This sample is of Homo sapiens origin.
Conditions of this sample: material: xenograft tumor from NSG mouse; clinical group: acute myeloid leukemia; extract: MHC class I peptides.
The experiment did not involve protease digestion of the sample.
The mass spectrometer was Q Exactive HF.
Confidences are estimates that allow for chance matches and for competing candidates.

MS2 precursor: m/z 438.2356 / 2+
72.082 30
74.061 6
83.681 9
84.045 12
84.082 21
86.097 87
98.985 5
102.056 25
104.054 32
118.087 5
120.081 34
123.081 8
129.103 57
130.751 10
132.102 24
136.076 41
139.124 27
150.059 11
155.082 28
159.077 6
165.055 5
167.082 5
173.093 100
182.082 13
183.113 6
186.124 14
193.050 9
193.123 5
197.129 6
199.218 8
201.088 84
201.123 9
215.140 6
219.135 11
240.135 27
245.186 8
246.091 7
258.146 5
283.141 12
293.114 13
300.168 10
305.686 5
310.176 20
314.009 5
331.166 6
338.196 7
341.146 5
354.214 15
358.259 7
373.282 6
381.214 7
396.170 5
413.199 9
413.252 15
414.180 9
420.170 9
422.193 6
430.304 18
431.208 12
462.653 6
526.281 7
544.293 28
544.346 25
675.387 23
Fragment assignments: y(1) at 132.102, y(2) at 245.186, y(3) at 373.282, y(4) at 430.304, y(5) at 544.346, y(6) at 675.387, y(6)^2 at 338.196, b(2) at 201.088, a(2) at 173.093, NGK internal at 300.168, NGKL internal at 413.252, MNGK internal at 431.208, imm E-H2O at 84.045, imm K-NH3 at 84.082, imm L/I at 86.097, imm E at 102.056, imm M at 104.054
First choice: AEMNGKLI (firm)
Chemical formula: C37H66N10O12S; Error: -1.8 ppm; Backbone bonds with an ion: 6 of 7; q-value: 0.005; From protein: Influenza virus NS1A-binding protein (IVNS1ABP, Q9Y6Y0); Residues: 364-371; Taxon: Homo sapiens; Stretches of unproven order: A1-E2